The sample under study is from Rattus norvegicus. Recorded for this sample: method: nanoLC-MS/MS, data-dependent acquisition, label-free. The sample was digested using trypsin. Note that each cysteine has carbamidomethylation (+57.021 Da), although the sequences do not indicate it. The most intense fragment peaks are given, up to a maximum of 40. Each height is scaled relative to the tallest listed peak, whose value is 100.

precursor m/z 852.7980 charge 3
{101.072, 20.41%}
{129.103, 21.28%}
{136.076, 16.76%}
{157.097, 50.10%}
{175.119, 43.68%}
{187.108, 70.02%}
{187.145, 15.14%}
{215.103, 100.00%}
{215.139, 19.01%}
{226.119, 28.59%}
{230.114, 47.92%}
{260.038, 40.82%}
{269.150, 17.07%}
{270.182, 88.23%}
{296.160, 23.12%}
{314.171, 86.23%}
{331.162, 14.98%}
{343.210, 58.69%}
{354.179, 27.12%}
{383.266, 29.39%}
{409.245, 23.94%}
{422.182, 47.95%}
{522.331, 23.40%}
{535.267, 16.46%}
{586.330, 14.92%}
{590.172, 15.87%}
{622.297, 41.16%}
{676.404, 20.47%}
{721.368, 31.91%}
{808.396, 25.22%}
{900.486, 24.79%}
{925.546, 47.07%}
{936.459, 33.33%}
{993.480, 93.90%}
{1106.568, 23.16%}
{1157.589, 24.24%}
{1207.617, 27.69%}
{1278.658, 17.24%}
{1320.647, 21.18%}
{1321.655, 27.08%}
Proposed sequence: DVVLTQTPPTLLATIGQSVSISCR, very high
PTMs: only the fixed ones
Mass error: +3.6 ppm
Share of listed intensity explained: 61%
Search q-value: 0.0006
Neutral mass: 2555.372 Da
Residues whose order the peaks leave open: D1-V2, L4-T7, P8-L12, S22-C23
Fragment ions: {"175.119": "y1", "422.182": "y3", "535.267": "y4", "622.297": "y5", "721.368": "y6", "808.396": "y7", "936.459": "y8", "993.480": "y9", "1106.568": "y10", "1207.617": "y11", "1278.658": "y12", "900.486": "y17^2+", "215.103": "b2", "314.171": "b3", "296.160": "b3-H2O", "409.245": "b4-H2O", "187.108": "a2", "187.145": "int. LT-CO", "215.139": "int. LT", "230.114": "int. TQ", "331.162": "int. TQT", "522.331": "int. PPTLL", "101.072": "imm(Q)"}